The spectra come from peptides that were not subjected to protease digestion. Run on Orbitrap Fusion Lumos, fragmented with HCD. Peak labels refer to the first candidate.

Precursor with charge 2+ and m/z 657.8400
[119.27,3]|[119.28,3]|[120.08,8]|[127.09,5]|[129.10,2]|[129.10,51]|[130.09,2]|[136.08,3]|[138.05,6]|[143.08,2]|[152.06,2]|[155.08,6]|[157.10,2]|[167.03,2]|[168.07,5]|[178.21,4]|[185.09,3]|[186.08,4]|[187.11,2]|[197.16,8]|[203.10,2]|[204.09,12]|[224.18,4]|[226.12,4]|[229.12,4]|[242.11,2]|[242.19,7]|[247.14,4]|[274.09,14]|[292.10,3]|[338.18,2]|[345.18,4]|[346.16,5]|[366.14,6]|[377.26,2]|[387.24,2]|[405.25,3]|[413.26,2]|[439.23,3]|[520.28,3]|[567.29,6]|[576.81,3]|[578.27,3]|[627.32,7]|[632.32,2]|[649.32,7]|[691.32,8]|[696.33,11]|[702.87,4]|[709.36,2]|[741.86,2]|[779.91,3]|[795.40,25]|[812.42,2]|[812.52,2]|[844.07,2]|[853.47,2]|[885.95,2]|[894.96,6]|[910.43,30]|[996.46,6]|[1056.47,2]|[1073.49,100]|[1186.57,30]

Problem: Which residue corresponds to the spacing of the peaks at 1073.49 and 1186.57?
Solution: A difference of 113.08 is observed; it matches leucine or isoleucine (L/I), residue mass 113.08.

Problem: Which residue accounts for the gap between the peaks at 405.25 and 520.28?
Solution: For a gap of 115.03, the match is aspartate (D), with residue mass 115.03.

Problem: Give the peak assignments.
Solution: y2 338.18; y3 439.23; y4 567.29; y5 696.33; y6 795.40; y7 910.43; y8 1073.49; y9 1186.57; b2 242.19; b3 405.25; b4 520.28; y8-NH3 1056.47; b2-H2O 224.18; b3-H2O 387.24; a3 377.26; precursor-NH3++ 649.32; int VE 229.12; imm Y 136.08

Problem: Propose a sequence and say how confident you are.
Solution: KIYDVEQTRY, very high, 99%

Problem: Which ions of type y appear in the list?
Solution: y2, y3, y4, y5, y6, y7, y8 and y9.

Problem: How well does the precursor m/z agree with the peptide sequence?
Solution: Calculated m/z 657.8381 implies an error of +3.0 ppm.

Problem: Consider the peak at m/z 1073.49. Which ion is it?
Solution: For m/z 1073.49, the assignment is y8: the last 8 residues (YDVEQTRY), charge 1+.